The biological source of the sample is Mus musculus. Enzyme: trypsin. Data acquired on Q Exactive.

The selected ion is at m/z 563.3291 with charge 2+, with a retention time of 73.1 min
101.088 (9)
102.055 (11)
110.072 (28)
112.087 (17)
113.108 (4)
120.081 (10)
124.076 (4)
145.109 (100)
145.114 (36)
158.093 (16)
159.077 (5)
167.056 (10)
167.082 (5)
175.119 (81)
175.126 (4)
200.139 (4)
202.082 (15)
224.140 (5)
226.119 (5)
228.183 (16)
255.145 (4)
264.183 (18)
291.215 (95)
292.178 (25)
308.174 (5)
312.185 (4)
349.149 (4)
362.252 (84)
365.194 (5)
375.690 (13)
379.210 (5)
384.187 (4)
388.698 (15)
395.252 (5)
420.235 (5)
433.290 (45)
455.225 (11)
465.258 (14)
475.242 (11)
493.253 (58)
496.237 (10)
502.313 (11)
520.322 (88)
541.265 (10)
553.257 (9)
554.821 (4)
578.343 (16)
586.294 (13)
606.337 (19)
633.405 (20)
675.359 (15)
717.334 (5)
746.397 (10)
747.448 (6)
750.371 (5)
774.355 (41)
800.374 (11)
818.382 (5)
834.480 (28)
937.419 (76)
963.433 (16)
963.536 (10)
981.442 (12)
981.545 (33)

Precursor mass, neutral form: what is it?
1124.644 Da [(m/z − 1.00728) × 2].

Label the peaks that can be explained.
291.22,y1
362.25,y2
433.29,y3
520.32,y4
633.41,y5
747.45,y6
834.48,y7
292.18,b1
379.21,b2
493.25,b3
606.34,b4
502.31,y4-H2O
475.24,b3-H2O
675.36,b5-H2O
746.40,b6-H2O
264.18,a1
465.26,a3
578.34,a4
554.82,prec-NH3++
159.08,internal SA
202.08,internal SN
120.08,imm(F)
145.11,tag ion

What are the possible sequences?
(+144.10)-FSNISAAK(+144.10)
ID confidence: near certain, 99%

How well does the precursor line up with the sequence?
Calculation gives m/z 563.3289, hence an error of +0.3 ppm.

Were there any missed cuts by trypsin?
The peptide contains none.

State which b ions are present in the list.
b1, b2, b3 and b4.